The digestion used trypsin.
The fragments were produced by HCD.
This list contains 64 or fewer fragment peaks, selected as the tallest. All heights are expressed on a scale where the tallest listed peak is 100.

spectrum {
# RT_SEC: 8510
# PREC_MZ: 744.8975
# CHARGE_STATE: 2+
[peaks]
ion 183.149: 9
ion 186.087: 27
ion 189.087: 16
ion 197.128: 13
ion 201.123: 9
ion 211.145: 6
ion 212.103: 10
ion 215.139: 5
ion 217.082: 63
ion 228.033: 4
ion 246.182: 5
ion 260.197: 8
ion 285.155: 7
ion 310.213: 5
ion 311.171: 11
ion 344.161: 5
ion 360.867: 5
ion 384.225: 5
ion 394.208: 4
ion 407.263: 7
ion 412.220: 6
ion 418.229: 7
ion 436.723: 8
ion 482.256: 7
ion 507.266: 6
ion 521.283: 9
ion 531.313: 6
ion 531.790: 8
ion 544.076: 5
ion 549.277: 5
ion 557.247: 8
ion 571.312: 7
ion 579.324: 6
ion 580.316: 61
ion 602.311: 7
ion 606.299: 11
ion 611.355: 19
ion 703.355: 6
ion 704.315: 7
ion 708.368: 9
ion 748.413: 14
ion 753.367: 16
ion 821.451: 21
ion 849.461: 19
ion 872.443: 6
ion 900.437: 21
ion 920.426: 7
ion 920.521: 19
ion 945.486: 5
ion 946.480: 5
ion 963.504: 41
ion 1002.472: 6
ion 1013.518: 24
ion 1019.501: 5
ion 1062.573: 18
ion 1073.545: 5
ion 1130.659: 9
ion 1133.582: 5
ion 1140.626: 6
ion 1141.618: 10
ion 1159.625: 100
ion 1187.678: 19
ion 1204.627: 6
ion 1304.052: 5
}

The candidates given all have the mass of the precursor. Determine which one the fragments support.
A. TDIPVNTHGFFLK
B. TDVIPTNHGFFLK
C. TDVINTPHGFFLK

Pick A, TDIPVNTHGFFLK. Matched b and y ions by option: 12 for A, 7 for B and 5 for C.

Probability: 99%
Identified fragments: int(IP-CO) 183.149; a2 189.087; int(PV) 197.128; int(IP) 211.145; b2 217.082; y2 260.197; int(IPV) 310.213; int(PVN) 311.171; y3 407.263; int(PVNT) 412.220; y8++ 482.256; y9++ 531.790; int(PVNTH) 549.277; y10-H2O++ 571.312; y10++ 580.316; b11-H2O++ 606.299; y5 611.355; y6 748.413; y7 849.461; y8-H2O 945.486; y8-NH3 946.480; y8 963.504; y9 1062.573; y10-H2O 1141.618; y10 1159.625